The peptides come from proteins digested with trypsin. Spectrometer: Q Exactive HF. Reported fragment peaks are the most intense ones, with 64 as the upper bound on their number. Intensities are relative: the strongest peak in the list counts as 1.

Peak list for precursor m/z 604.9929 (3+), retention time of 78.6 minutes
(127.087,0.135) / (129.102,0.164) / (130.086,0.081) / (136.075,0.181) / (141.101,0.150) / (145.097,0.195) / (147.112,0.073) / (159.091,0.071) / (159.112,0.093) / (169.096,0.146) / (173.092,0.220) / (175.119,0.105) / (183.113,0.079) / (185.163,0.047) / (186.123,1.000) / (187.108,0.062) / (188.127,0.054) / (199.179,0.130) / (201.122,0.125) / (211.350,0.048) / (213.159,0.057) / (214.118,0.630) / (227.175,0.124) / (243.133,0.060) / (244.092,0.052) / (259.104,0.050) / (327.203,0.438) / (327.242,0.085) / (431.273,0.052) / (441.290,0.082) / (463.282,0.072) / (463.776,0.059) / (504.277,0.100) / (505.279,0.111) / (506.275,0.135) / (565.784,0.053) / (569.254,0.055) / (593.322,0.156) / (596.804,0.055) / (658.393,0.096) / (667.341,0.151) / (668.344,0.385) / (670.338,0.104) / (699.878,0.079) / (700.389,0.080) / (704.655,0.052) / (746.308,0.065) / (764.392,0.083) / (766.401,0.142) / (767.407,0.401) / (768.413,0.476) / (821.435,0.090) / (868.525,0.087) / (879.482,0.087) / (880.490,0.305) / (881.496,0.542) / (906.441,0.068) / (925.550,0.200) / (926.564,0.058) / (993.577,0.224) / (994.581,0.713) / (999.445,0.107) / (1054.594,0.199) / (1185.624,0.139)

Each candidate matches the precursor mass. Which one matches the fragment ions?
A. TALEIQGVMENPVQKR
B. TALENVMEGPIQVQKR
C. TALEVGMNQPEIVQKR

TALENVMEGPIQVQKR, labeled B.

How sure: 99%
Peak annotations: a2 145.097, b2 173.092, y1 175.119, y3 431.273, y8^2+ 463.282, y10^2+ 593.322, y5 658.393, y12^2+ 699.878, y13^2+ 764.392, y7 868.525, y8 925.550, y9 1054.594, y10 1185.624